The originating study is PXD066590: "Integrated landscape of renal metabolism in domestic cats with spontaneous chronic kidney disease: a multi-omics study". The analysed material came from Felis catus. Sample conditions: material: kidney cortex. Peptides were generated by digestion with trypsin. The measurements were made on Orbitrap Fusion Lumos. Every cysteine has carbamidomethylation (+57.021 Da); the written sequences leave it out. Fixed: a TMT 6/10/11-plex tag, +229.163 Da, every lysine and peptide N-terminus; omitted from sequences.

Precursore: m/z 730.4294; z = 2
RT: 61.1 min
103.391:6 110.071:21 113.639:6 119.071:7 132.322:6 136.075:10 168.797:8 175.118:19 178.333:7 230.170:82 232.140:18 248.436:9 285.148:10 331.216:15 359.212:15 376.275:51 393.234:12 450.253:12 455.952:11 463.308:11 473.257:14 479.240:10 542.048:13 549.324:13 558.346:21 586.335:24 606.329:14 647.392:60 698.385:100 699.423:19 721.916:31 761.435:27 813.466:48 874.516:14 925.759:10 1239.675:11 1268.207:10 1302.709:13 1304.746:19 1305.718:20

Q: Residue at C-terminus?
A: Lysine, written K.

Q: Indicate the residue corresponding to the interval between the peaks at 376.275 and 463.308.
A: gap=87.033; residue=serine (S); residue mass=87.032

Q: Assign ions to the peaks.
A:
y1 +K: 376.28
y2 +S: 463.31
y4 +PS: 647.39
y5 +N: 761.44
y6 +L: 874.52
b1 +E: 359.21
b2 +N: 473.26
b3 +L: 586.34
b4 +L: 699.42
b5 +N: 813.47
a1: 331.22
a3: 558.35
precursor-NH3²⁺: 721.92
cleaved tag: 230.17

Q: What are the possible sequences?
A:
1. ENLLNPSSK: 99%

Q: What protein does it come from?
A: Spatacsin C-terminal domain-containing protein (SPG11, A0ABI8A2U7), residues 552 to 560.

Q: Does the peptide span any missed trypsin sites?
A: Missed cleavages: none.

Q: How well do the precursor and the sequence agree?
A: Compared with the calculated m/z (730.4297), the error amounts to -0.4 ppm.

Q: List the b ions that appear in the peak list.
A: b1, b2, b3, b4 and b5.